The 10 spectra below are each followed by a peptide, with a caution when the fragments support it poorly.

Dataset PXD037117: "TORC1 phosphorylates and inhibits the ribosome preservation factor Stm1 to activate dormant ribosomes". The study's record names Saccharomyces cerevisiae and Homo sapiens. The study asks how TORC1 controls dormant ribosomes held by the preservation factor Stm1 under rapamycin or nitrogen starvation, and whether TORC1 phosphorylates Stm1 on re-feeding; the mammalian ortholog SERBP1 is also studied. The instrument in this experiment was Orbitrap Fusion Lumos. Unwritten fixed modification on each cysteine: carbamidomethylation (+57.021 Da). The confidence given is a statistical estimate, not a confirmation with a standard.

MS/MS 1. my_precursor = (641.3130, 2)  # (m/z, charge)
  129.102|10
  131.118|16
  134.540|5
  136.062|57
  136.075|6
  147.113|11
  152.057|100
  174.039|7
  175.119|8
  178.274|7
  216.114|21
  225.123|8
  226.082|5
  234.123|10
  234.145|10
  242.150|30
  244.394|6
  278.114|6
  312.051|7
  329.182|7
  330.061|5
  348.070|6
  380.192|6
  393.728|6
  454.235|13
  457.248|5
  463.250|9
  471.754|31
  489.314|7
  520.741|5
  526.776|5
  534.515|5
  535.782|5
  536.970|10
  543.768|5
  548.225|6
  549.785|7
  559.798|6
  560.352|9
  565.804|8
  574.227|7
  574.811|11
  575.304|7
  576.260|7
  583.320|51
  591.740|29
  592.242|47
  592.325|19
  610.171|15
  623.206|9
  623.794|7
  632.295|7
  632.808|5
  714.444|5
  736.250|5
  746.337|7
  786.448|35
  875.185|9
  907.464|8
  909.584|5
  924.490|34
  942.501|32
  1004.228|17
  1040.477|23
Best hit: LQSS[Phospho]PEASKVR (95%)
Molecular formula: C50H89N16O21P
Backbone bonds with an ion: 6 of 10
Order not fixed by the main ion series: L1-Q2, P5-E6, S8-V10
What each peak is: 175.119: y1, 225.123: b2-NH3, 242.150: b2, 329.182: b3, 393.728: y7(2+), 471.754: y9-H3PO4(2+), 489.314: y4, 520.741: y9(2+), 535.782: y10-H3PO4(2+), 560.352: y5, 576.260: y10-NH3(2+), 592.325: precursor-H3PO4(2+), 786.448: y7, 942.501: y9-H3PO4, 1040.477: y9

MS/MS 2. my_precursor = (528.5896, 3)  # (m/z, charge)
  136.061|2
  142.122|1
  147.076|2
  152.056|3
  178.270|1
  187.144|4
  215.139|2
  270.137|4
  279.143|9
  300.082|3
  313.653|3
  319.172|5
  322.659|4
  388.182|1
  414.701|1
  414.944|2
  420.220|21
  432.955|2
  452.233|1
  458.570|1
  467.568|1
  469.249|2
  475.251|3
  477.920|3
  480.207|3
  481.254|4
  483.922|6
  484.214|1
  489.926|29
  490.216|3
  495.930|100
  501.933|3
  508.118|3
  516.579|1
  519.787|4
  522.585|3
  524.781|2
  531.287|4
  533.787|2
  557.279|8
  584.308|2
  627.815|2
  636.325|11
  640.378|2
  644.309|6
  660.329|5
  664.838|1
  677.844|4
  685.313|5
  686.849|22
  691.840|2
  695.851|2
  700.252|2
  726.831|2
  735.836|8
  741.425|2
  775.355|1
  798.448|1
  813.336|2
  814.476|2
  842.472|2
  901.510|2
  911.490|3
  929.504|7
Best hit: ITSRLS[Phospho]TTSHTSGR (40%); else ITSRLST[Phospho]TSHTSGR (40%); else ITS[Phospho]RLSTTSHTSGR (10%); else ITSRLSTT[Phospho]SHTSGR (10%)
Same sequence; the site is what is uncertain.
What each peak is under the best match: 187.144: a2, 215.139: b2, 270.137: y5-H2O(2+), 279.143: y5(2+), 313.653: y6-H2O(2+), 319.172: y3, 322.659: y6(2+), 414.701: y8-H2O(2+), 420.220: y4, 495.930: precursor-H3PO4(3+), 522.585: precursor-H2O(3+), 533.787: b10-H3PO4(2+), 557.279: y5, 584.308: b11-H3PO4(2+), 636.325: y12-H3PO4(2+), 640.378: b6-H3PO4, 644.309: y6, 685.313: y12(2+), 686.849: y13-H3PO4(2+), 726.831: y13-H2O(2+), 735.836: y13(2+), 741.425: b7-H3PO4, 842.472: b8-H3PO4, 929.504: b9-H3PO4

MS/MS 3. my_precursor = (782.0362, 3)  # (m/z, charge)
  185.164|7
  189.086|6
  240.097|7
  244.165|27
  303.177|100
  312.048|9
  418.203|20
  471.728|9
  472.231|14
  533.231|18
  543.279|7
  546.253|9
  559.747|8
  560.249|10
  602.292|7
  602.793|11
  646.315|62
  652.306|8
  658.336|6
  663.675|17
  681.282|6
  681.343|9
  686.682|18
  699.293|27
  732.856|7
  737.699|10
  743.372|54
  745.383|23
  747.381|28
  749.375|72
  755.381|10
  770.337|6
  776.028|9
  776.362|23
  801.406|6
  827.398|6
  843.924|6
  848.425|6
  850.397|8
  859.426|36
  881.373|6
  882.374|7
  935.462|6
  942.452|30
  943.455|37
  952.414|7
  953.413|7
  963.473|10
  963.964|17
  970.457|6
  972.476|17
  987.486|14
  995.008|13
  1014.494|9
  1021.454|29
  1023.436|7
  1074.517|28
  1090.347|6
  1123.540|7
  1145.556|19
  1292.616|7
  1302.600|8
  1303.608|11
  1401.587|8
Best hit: TSS[Phospho]PVRTDKFASQNVIDDQR (90%); else T[Phospho]SSPVRTDKFASQNVIDDQR (5%)
Same sequence; the site is what is uncertain.
Molecular formula: C94H155N30O38P
Backbone bonds with an ion: 12 of 19
Order not fixed by the main ion series: T1-S2, P4-K9, Q19-R20
What each peak is under the best match: 189.086: b2, 303.177: y2, 418.203: y3, 533.231: y4, 646.315: y5, 663.675: y17(3+), 745.383: y6, 749.375: precursor-H3PO4(3+), 776.028: precursor-H2O(3+), 776.362: precursor-NH3(3+), 859.426: y7, 970.457: y8-NH3, 972.476: b18-H3PO4(2+), 987.486: y8, 995.008: y17(2+), 1021.454: b18(2+), 1074.517: y9, 1145.556: y10, 1292.616: y11

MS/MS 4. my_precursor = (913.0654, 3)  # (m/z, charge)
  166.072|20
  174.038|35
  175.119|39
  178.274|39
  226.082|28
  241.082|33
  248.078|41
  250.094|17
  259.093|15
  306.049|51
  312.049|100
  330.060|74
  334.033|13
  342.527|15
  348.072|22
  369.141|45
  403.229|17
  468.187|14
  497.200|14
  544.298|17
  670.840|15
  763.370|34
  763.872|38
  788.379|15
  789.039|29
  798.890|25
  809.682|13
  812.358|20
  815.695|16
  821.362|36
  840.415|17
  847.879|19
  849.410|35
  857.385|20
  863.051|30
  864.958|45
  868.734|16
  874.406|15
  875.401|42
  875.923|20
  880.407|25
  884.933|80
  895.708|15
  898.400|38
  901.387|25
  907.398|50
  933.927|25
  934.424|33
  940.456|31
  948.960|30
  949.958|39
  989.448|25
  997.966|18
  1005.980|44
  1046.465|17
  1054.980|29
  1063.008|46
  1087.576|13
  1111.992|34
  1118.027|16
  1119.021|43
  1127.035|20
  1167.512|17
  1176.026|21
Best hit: EEQQNNQATAGEHDAS[Phospho]ITRSSLDR (35%); else EEQQNNQATAGEHDASITRSS[Phospho]LDR (30%); else EEQQNNQATAGEHDASITRS[Phospho]SLDR (20%); else EEQQNNQATAGEHDASIT[Phospho]RSSLDR (10%)
Same sequence; the site is what is uncertain.
What each peak is under the best match: 175.119: y1, 241.082: b2-H2O, 259.093: b2, 369.141: b3-H2O, 403.229: y3, 497.200: b4-H2O, 544.298: y10-H3PO4(2+), 763.370: y14-H3PO4(2+), 763.872: y14-H3PO4(2+) iso1, 798.890: y15-H3PO4(2+), 847.879: y15(2+), 849.410: y16-H3PO4(2+), 880.407: precursor-H3PO4(3+), 884.933: y17-H3PO4(2+), 898.400: y16(2+), 907.398: precursor-NH3(3+), 933.927: y17(2+), 934.424: y17(2+) iso1, 948.960: y18-H3PO4(2+), 989.448: y18-NH3(2+), 997.966: y18(2+), 1005.980: y19-H3PO4(2+), 1046.465: y19-NH3(2+), 1054.980: y19(2+), 1063.008: y20-H3PO4(2+), 1087.576: y10-H3PO4, 1111.992: y20(2+), 1127.035: y21-H3PO4(2+), 1176.026: y21(2+)

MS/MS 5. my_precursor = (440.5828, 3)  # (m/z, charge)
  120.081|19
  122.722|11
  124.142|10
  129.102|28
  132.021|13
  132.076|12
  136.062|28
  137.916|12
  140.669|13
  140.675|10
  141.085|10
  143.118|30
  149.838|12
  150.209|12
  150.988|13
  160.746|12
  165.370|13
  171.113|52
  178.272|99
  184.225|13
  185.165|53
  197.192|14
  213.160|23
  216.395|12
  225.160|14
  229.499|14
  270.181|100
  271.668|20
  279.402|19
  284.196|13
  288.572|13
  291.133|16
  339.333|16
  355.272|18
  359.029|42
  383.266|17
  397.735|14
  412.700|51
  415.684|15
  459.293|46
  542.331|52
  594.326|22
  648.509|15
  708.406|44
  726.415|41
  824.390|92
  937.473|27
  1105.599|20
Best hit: IGLVIPST[Phospho]PSKK (95%)
Molecular formula: C57H103N14O19P
Backbone bonds with an ion: 5 of 11
Order not fixed by the main ion series: I1-G2, P6-T8, P9-K12
What each peak is: 129.102: y1-H2O, 143.118: a2, 171.113: b2, 270.181: internal-GLV, 271.668: y5-H3PO4(2+), 284.196: b3, 355.272: a4, 383.266: b4, 412.700: y7(2+), 459.293: y4, 542.331: y5-H3PO4, 726.415: y7-H3PO4, 824.390: y7, 937.473: y8

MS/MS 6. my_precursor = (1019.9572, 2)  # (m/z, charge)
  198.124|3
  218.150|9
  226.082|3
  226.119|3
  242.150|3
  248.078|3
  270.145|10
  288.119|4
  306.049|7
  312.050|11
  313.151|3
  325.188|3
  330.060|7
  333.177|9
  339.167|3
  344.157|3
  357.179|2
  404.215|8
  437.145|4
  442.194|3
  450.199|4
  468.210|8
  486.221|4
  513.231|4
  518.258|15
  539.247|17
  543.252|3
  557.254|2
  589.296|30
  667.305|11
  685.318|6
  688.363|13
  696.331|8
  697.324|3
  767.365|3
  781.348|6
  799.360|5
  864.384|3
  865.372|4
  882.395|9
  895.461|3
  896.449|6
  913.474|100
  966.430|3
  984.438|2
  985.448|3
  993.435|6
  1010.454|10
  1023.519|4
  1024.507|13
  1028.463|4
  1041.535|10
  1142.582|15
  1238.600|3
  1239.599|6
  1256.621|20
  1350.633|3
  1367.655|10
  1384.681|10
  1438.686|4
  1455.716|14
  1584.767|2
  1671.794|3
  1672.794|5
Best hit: TS[Phospho]VSEAQNTQPQVANADAK (75%); else T[Phospho]SVSEAQNTQPQVANADAK (15%)
Same sequence; the site is what is uncertain.
What each peak is under the best match: 198.124: internal-QP-CO, 218.150: y2, 226.119: internal-QP, 270.145: b3-H3PO4, 288.119: internal-SEA, 325.188: internal-PQV, 333.177: y3, 344.157: internal-QNT, 357.179: b4-H3PO4, 404.215: y4, 437.145: b4-H2O, 486.221: b5-H3PO4, 518.258: y5, 557.254: b6-H3PO4, 589.296: y6, 685.318: b7-H3PO4, 688.363: y7, 799.360: b8-H3PO4, 895.461: y9-H2O, 896.449: y9-NH3, 913.474: y9, 1023.519: y10-H2O, 1024.507: y10-NH3, 1028.463: b10-H3PO4, 1041.535: y10, 1142.582: y11, 1239.599: y12-NH3, 1256.621: y12, 1367.655: y13-NH3, 1384.681: y13, 1438.686: y14-NH3, 1455.716: y14, 1584.767: y15, 1671.794: y16, 1672.794: y16 iso1

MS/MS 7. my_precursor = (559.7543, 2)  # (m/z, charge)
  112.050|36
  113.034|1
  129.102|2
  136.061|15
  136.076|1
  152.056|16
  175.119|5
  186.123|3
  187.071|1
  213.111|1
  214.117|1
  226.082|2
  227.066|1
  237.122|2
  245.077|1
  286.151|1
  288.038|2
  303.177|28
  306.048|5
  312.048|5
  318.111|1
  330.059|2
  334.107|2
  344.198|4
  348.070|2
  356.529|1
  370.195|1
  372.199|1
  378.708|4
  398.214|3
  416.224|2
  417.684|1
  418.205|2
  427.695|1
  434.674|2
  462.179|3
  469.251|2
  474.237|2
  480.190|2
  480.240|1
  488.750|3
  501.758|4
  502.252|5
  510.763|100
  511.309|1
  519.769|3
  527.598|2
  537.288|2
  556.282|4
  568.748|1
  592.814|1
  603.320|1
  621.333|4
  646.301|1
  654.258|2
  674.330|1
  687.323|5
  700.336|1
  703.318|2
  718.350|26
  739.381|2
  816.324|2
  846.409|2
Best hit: no reliable match

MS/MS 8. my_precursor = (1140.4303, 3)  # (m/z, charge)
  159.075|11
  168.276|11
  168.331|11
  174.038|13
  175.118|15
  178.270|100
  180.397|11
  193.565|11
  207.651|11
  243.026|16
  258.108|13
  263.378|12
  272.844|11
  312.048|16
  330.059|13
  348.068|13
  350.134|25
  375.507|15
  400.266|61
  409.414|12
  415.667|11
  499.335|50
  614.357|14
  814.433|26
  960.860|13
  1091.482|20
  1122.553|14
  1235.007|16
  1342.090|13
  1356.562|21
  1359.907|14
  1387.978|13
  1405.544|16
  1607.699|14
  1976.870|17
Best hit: unidentified

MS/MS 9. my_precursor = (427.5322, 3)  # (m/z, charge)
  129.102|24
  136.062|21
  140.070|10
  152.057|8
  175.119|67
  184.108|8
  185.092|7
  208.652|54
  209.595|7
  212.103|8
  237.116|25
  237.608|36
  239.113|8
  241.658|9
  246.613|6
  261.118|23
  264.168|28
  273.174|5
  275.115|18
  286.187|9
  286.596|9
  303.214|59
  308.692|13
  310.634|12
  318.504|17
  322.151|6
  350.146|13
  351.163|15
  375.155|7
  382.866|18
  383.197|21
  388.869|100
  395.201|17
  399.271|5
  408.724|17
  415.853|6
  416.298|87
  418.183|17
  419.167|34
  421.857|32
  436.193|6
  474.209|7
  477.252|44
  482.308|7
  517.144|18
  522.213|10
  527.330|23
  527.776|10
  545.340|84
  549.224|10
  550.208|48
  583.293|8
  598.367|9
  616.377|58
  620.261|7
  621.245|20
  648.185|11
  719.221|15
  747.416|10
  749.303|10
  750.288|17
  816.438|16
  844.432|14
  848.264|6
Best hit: QTHS[Phospho]MAELKR (99%)
Molecular formula: C49H86N17O19PS
Backbone bonds with an ion: 7 of 9
Order not fixed by the main ion series: Q1-T2, H3-S4
What each peak is: 175.119: y1, 208.652: y3(2+), 212.103: b2-H2O, 239.113: internal-TH, 264.168: y4-H2O(2+), 273.174: y4(2+), 286.187: y2-NH3, 303.214: y2, 308.692: y5(2+), 350.146: b3-NH3, 351.163: y8(3+), 399.271: y3-NH3, 408.724: y7-H3PO4(2+), 416.298: y3, 421.857: precursor-NH3(3+), 436.193: b4-H3PO4, 477.252: y8-H3PO4(2+), 517.144: b4-NH3, 527.330: y4-H2O, 527.776: y9-H3PO4(2+), 545.340: y4, 598.367: y5-H2O, 616.377: y5, 648.185: b5-NH3, 719.221: b6-NH3, 747.416: y6, 816.438: y7-H3PO4, 848.264: b7-NH3

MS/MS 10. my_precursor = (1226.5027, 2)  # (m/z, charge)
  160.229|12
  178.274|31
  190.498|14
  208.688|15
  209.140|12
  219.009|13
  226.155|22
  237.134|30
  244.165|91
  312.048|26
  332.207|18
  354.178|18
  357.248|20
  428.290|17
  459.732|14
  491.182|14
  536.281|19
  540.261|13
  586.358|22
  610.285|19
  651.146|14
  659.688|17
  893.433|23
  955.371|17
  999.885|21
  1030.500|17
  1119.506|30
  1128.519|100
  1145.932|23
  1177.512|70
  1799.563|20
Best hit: none found